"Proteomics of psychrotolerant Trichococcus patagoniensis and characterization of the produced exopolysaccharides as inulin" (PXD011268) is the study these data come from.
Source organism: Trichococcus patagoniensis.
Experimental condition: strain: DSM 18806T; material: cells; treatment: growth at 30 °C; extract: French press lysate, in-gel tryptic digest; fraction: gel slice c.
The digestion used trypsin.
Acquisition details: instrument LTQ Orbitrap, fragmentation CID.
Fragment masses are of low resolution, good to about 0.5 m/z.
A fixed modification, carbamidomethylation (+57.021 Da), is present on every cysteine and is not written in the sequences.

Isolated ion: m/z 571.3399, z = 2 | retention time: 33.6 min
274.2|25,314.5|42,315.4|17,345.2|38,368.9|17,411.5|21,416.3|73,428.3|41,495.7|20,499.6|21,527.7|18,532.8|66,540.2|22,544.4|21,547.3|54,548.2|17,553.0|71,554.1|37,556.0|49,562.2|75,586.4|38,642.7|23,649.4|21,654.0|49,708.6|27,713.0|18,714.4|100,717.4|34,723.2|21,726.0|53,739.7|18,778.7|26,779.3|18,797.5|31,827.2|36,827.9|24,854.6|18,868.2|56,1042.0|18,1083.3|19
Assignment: SNLIQGIAAVR
Probability correct: 99%
Modified residues: none; Elemental formula: C49H88N16O15; Monoisotopic mass: 1140.6615 Da; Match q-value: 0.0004; Order not shown by the fragments: N2-L3, G6-I7, V10-R11
Fragment assignments: 274.2: y2, 345.2: y3, 416.3: y4, 586.4: y6, 714.4: y7, 827.2: y8, 527.7: y10++, 428.3: b4, 797.5: b8, 779.3: b8-H2O, 562.2: p-H2O++